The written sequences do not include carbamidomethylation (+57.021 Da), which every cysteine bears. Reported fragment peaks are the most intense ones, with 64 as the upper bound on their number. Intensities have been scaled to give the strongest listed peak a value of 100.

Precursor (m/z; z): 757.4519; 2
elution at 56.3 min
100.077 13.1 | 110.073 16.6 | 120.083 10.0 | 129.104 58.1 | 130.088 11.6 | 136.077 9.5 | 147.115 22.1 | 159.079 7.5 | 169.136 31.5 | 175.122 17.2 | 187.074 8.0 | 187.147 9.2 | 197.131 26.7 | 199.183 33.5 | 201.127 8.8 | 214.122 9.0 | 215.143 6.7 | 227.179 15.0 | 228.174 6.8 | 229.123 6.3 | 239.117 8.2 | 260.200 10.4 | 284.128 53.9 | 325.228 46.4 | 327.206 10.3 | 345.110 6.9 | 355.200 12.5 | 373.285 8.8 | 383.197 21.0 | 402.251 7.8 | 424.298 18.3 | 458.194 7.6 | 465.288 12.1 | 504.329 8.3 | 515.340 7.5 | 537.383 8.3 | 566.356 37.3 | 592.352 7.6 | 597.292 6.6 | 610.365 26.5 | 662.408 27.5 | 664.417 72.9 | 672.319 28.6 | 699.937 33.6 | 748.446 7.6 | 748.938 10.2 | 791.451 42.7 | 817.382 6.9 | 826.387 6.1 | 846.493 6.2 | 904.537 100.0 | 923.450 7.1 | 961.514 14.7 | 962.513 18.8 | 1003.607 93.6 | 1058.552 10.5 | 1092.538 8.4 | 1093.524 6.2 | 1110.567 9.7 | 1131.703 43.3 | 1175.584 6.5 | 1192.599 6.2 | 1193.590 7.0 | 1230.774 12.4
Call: DAPVKVIEFINIR
Estimated probability: 99%
Molecular formula: C70H116N18O19 | Precursor error: +15.1 ppm | Share of listed intensity explained: 64% | Source protein: Thioredoxin (CKN69_00505, A0A2R7ZY50) | Protein's organism: Carnobacterium divergens | Precursor neutral mass: 1512.889 Da | Residues the ladder does not order: N11-I12
Matched peaks: y7 at 904.54; y8 at 1003.61; y11++ at 664.42; b3 at 284.13; internal-PVK at 325.23; y9 at 1131.70; y6 at 791.45; y9++ at 566.36; y12++ at 699.94; internal-PV-CO at 169.14; y5 at 662.41; internal-PV at 197.13; b6 at 610.37; b4 at 383.20; internal-PVKV at 424.30; y1 at 175.12; a4 at 355.20; y10 at 1230.77; prec-NH3++ at 748.94; imm. F at 120.08; internal-PVKVI at 537.38; b2 at 187.07; y3 at 402.25; b6-H2O at 592.35; prec-H2O++ at 748.45; a2 at 159.08; y4 at 515.34; internal-VK at 228.17

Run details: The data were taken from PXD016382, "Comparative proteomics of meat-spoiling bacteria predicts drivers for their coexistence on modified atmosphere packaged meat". Sample details: material: bacterial cells; medium: meat simulation medium; time: exponential growth phase. Digest: trypsin. Recorded with HCD fragmentation (instrument: Q Exactive HF-X).